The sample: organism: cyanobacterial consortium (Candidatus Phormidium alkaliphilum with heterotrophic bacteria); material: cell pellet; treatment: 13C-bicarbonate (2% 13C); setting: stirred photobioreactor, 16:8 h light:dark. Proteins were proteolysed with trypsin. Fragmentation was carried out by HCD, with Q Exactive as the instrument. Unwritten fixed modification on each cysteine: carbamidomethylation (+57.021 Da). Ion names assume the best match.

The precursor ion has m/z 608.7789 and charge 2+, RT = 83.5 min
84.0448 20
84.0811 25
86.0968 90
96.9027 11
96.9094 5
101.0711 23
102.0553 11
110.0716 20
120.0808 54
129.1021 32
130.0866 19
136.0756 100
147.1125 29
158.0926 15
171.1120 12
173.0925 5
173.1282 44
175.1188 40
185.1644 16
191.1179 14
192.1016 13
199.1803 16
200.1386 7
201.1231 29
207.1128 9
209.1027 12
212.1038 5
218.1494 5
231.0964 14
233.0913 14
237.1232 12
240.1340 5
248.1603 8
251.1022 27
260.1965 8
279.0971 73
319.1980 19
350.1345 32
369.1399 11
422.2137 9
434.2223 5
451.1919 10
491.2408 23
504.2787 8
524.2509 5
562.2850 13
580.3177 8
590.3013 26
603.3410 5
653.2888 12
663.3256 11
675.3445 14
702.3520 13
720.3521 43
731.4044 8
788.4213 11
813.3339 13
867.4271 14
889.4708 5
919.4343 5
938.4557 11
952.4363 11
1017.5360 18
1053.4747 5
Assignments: 84.0448 -> E-18 immonium, 86.0968 -> L/I immonium, 102.0553 -> E immonium, 136.0756 -> Y immonium, 158.0926 -> y1-17, 175.1188 -> y1, 237.1232 -> a2, 350.1345 -> int. YAD, 524.2509 -> y4, 653.2888 -> y5, 952.4363 -> y8, 1053.4747 -> y9
Assignment: YTDAIEYADR
Conf.: 0.99
PTMs: none; Chemical formula: C53H77N13O20; Theoretical neutral mass: 1215.5408 Da; Mass error: +2.0 ppm; Observed mass: 1215.543 Da; Stretches of unproven order: D3-I5, Y7-D9